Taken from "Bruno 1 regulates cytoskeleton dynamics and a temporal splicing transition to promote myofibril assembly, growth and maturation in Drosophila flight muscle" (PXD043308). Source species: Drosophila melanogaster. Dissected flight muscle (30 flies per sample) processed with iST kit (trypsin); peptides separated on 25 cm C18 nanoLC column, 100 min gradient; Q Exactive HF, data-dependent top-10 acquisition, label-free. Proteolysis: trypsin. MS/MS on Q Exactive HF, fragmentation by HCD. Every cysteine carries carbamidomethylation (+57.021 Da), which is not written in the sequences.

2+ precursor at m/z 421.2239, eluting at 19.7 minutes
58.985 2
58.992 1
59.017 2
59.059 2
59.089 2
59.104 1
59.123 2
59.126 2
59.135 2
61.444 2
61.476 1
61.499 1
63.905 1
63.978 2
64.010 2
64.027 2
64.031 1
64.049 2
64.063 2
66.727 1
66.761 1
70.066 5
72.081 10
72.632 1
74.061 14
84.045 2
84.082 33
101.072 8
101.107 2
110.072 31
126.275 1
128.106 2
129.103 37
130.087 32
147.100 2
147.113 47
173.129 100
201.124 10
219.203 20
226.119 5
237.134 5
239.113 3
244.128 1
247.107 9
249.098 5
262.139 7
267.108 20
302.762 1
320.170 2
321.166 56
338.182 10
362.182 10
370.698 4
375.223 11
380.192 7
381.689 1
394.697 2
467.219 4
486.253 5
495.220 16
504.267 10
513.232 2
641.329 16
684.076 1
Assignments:
y1 +K 147.113
y2 +D 262.139
y3 +L 375.223
y4 +E 504.267
y5 +H 641.329
y5++ 321.166
y6++ +V 370.698
b2 +TV 201.124
b3 +H 338.182
y1-H2O 129.103
y1-NH3 130.087
y2-H2O 244.128
y4-H2O 486.253
b3-H2O 320.170
a1 74.061
a2 173.129
int VH 237.134
int HE-CO 239.113
int HE-H2O 249.098
int HE 267.108
int HEL-H2O 362.182
int HEL 380.192
int HELD 495.220
imm. V 72.081
imm. E-H2O 84.045
imm. K-NH3 84.082
imm. K 101.107
imm. H 110.072
Assignment: TVHELDK (high)
Formula: C36H60N10O13
Monoisotopic mass: 840.4341 Da
Matched intensity: 84%
Backbone bonds with an ion: 6 of 6
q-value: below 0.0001
Protein match: Paramyosin, long form (Prm, P35415)
Position in protein: 413-419
Protein's organism: Drosophila melanogaster
Order taken from the database: none